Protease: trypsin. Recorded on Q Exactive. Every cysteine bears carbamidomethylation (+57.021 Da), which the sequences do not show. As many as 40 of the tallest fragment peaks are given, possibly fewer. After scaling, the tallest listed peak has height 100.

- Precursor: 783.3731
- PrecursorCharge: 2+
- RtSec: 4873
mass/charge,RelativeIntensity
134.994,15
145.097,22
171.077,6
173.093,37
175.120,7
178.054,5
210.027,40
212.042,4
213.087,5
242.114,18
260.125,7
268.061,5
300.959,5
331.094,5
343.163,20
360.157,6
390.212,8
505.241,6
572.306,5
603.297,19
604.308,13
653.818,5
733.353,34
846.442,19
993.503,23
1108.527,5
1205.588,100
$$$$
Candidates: {"TASTPDFIEVDNTR": "confident"}
Modifications: none; Monoisotopic mass: 1564.7369 Da; Precursor error: -3.4 ppm; Explained intensity: 80%; Bond coverage: 11 of 13; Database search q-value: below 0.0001; Measured neutral mass: 1564.732 Da; Residues whose order the peaks leave open: T1-A2, N12-T13
Peaks accounted for: 175.120 [y1]; 390.212 [y3]; 505.241 [y4]; 604.308 [y5]; 733.353 [y6]; 846.442 [y7]; 993.503 [y8]; 1108.527 [y9]; 1205.588 [y10]; 603.297 [y10(2+)]; 653.818 [y11(2+)]; 173.093 [b2]; 260.125 [b3]; 242.114 [b3-18]; 343.163 [b4-18]; 145.097 [a2]; 213.087 [internal PD]; 360.157 [internal PDF]